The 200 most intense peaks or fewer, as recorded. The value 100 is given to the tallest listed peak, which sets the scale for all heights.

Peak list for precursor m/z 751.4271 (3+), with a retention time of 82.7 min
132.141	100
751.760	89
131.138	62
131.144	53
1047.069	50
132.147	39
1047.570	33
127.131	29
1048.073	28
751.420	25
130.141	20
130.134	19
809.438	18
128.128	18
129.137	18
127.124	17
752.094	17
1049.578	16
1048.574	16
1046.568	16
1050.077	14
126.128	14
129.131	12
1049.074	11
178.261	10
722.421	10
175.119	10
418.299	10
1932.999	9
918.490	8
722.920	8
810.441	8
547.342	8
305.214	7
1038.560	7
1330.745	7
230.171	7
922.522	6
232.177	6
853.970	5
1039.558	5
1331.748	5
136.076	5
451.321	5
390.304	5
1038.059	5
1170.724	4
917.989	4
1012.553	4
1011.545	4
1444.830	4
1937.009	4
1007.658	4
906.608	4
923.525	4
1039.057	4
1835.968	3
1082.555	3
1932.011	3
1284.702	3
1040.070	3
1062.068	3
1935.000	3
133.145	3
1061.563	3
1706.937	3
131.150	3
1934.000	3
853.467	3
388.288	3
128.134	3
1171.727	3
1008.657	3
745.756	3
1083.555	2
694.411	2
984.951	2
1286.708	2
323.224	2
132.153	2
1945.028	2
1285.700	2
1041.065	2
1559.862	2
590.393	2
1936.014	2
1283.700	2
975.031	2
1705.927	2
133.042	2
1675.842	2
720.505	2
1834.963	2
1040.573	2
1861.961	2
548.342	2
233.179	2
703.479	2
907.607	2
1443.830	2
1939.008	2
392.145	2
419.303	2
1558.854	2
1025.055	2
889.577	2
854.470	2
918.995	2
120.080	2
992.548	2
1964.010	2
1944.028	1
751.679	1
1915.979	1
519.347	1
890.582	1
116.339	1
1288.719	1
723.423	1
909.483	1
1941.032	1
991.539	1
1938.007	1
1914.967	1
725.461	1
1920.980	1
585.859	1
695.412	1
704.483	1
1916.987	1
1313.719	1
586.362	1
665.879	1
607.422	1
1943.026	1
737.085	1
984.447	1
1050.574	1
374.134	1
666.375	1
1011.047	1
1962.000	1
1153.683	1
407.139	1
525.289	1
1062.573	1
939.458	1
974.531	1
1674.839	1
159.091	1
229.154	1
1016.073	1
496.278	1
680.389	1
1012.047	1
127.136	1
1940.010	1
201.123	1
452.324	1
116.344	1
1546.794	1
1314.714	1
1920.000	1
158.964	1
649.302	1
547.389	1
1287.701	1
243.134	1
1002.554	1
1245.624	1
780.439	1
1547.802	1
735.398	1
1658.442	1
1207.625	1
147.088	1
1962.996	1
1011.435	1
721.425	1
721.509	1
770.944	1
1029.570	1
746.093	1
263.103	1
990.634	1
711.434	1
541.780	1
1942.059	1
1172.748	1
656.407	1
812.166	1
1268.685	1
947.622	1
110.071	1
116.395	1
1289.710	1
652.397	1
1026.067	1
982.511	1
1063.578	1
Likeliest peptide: [TMTpro]-IEFDIC[Carbamidomethyl]YTSVLK[TMTpro]R
Confidence: 99%
Also possible: nothing close
Modified residues: a TMTpro tag on the N-terminus, carbamidomethylation on C6 and a TMTpro tag on K12
Elemental formula: C90[13C]14H168N20[15N]4O28S
Calculated mass: 2251.2532 Da
Explained intensity: 55%
Cleavages seen: 11 of 12
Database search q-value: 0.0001
From protein: Phosphoglycerate mutase 2 (Pgam2, O70250)
Position in protein: 50-62
Organism: Mus musculus
Measured neutral mass: 2251.259 Da
Stretches of unproven order: S9-V10
Matched peaks:
m/z 175.119: y1+
m/z 607.422: y2+
m/z 720.505: y3+
m/z 906.608: y5+
m/z 1007.658: y6+
m/z 1170.724: y7+
m/z 585.859: y7++
m/z 1330.745: y8+
m/z 665.879: y8++
m/z 1443.830: y9+
m/z 722.421: y9++
m/z 1558.854: y10+
m/z 1705.927: y11+
m/z 853.467: y11++
m/z 1834.963: y12+
m/z 917.989: y12++
m/z 418.299: b1+
m/z 547.342: b2+
m/z 694.411: b3+
m/z 809.438: b4+
m/z 922.522: b5+
m/z 1082.555: b6+
m/z 1245.624: b7+
m/z 590.393: y2-NH3+
m/z 703.479: y3-NH3+
m/z 889.577: y5-NH3+
m/z 990.634: y6-NH3+
m/z 1153.683: y7-NH3+
m/z 1313.719: y8-NH3+
m/z 909.483: y12-NH3++
m/z 390.304: a1+
m/z 519.347: a2+
m/z 745.756: precursor-NH3+++
m/z 374.134: int EFD-H2O
m/z 392.145: int EFD
m/z 120.080: imm(F)
m/z 133.042: imm(C(cam))
m/z 136.076: imm(Y)
m/z 305.214: intact tag
m/z 126.128: tag reporter
m/z 127.124: tag reporter
m/z 127.131: tag reporter
m/z 127.136: tag reporter
m/z 128.128: tag reporter
m/z 128.134: tag reporter
m/z 129.131: tag reporter
m/z 129.137: tag reporter
m/z 130.134: tag reporter
m/z 130.141: tag reporter
m/z 131.138: tag reporter
m/z 131.144: tag reporter
m/z 131.150: tag reporter
m/z 132.141: tag reporter
m/z 132.147: tag reporter
m/z 132.153: tag reporter
m/z 133.145: tag reporter
m/z 419.303: b1+ M+1
m/z 548.342: b2+ M+1
m/z 586.362: y7++ M+1
m/z 666.375: y8++ M+1
m/z 695.412: b3+ M+1
m/z 704.483: y3-NH3+ M+1
m/z 721.509: y3+ M+1
m/z 722.920: y9++ M+1
m/z 723.423: y9++ M+2
m/z 746.093: precursor-NH3+++ M+1
m/z 810.441: b4+ M+1
m/z 853.970: y11++ M+1
m/z 854.470: y11++ M+2
m/z 890.582: y5-NH3+ M+1
m/z 907.607: y5+ M+1
m/z 918.490: y12++ M+1
m/z 918.995: y12++ M+2
m/z 923.525: b5+ M+1
m/z 1008.657: y6+ M+1
m/z 1083.555: b6+ M+1
m/z 1171.727: y7+ M+1
m/z 1314.714: y8-NH3+ M+1
m/z 1331.748: y8+ M+1
m/z 1559.862: y10+ M+1
m/z 1706.937: y11+ M+1
m/z 1835.968: y12+ M+1

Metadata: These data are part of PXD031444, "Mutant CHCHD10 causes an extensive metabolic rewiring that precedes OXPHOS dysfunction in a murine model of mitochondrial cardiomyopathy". Sample: Mus musculus. The sample: material: heart. The protease here was trypsin. Fragment spectra were generated by HCD and measured on Orbitrap Fusion Lumos.